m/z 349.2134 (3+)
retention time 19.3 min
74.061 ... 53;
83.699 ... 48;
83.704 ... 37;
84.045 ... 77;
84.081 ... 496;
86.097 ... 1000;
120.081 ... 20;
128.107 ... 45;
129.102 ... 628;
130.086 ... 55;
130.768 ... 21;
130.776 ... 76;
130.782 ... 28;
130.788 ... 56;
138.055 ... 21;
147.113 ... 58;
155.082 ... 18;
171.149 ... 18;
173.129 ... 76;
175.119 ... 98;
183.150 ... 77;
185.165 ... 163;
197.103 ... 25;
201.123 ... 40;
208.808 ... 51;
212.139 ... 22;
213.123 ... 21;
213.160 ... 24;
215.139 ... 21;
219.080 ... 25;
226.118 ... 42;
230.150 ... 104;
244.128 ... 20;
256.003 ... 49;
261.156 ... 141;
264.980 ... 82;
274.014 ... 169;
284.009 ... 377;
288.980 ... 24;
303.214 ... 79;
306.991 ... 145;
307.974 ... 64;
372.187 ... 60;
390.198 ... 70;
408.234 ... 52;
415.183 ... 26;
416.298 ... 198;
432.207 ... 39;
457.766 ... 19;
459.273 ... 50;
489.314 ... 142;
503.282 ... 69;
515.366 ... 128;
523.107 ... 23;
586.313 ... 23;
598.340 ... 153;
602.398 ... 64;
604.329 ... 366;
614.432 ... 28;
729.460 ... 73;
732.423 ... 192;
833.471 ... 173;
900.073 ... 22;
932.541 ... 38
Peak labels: 147.113 (y1), 74.061 (y1++), 261.156 (y2), 390.198 (y3), 503.282 (y4), 604.329 (y5), 732.423 (y6), 833.471 (y7), 932.541 (y8), 213.160 (b2), 129.102 (y1-H2O), 130.086 (y1-NH3), 244.128 (y2-NH3), 372.187 (y3-H2O), 408.234 (y7-H2O++), 457.766 (y8-H2O++), 185.165 (a2), 84.045 (Imm-E-H2O), 84.081 (Imm-K-NH3), 86.097 (Imm-L/I)
Ranking:
1. IVTKTIENK (99%)
Mods: none
Formula: C46H84N12O15
Theoretical neutral mass: 1044.6179 Da
Explained intensity: 56%
Measured neutral mass: 1044.618 Da
Order not shown by the fragments: none

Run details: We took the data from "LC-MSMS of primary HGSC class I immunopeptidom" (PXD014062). Sample: Homo sapiens. Recorded for this sample: material: ovarian tumor tissue; clinical group: high-grade serous ovarian carcinoma; extract: MHC class I immunoprecipitated peptides (W6/32). The peptides were not produced by a protease digestion step. The mass spectrometer was Q Exactive HF.